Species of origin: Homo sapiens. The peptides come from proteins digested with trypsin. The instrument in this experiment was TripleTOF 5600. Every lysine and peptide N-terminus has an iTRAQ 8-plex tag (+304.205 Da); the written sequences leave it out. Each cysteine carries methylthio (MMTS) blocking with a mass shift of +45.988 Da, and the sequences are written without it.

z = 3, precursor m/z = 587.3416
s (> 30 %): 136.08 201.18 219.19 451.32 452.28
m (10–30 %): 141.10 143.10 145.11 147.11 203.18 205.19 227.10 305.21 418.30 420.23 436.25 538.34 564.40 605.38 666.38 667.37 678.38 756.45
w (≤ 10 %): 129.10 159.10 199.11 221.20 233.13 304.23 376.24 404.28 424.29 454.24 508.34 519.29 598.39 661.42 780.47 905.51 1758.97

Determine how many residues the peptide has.
Number of residues: 9.

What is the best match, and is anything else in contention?
* FPELNYQLK (confidence 98%)

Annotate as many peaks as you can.
451.32 y1 | 452.28 b1 | 136.08 Imm-Y | 564.40 y2 | 678.38 b3 | 905.51 b5 | 424.29 a1

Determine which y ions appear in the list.
y1 and y2.

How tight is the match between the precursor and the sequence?
The computed m/z is 587.3449; the error is therefore -5.7 ppm.